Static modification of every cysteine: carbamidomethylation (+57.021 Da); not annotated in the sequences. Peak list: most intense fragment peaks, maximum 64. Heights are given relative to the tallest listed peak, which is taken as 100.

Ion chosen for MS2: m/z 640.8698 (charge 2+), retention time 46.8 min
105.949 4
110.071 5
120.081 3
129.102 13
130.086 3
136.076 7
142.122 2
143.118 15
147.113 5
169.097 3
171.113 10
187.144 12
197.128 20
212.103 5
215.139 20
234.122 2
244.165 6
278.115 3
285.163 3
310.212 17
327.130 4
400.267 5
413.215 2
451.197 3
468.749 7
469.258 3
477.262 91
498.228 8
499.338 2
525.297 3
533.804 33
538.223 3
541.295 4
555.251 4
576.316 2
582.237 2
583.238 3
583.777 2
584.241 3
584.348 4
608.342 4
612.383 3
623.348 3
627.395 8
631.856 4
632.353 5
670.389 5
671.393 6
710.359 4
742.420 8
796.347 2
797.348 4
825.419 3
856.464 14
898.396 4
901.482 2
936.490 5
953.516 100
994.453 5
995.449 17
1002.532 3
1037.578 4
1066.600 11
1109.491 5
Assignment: LTLPNDQVRPK, very high, 99%
Formula: C56H97N17O17 | Calculated mass: 1279.7248 Da | Mass error: +0.2 ppm | Cleavages seen: 9 of 10
Explained peaks: 129.102 [y1-H2O], 130.086 [y1-NH3], 147.113 [y1], 187.144 [a2], 197.128 [b2-H2O], 212.103 [int(PN)], 215.139 [b2], 244.165 [y2], 310.212 [b3-H2O], 327.130 [int(PND)], 400.267 [y3], 468.749 [y8-NH3²⁺], 477.262 [y8²⁺], 499.338 [y4], 533.804 [y9²⁺], 627.395 [y5], 632.353 [p-NH3²⁺], 710.359 [int(PNDQVR)], 742.420 [y6], 856.464 [y7], 936.490 [y8-NH3], 953.516 [y8], 1037.578 [b9], 1066.600 [y9]

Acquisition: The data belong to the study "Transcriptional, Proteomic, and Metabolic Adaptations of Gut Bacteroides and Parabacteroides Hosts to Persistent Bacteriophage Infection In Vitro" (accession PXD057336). Digestion protease: trypsin. MS/MS on Orbitrap Exploris 480, fragmentation by HCD.